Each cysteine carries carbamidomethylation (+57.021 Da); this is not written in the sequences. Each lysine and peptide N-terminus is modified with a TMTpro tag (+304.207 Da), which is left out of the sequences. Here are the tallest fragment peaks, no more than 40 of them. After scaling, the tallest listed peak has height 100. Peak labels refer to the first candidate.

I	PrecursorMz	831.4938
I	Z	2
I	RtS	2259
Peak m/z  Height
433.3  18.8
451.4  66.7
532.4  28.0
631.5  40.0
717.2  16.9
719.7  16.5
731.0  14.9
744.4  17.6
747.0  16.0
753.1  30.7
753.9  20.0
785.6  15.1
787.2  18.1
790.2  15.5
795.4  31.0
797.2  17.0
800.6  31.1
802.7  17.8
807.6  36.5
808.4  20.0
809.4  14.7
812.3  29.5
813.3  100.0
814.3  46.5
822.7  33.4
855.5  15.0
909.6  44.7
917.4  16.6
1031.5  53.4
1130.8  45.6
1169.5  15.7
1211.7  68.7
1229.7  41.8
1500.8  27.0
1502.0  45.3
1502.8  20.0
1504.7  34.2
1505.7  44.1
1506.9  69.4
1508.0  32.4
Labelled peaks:
451.4  y1
807.6  y4
1031.5  y6
1130.8  y7
1229.7  y8
433.3  b1
532.4  b2
631.5  b3
855.5  b5
1211.7  b8
822.7  prec-H2O++
808.4  y4 M+1
Proposed peptide: QVVSHLQDK, probability 0.98
Calculated monoisotopic mass: 1660.9757 Da

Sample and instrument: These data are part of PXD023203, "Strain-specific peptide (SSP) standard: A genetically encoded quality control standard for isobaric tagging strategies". In terms of species, the sample is from Mus musculus. Proteolytic enzyme: trypsin. Spectra from Orbitrap Eclipse, fragmentation method CID. Fragment tolerance: 0.5 m/z.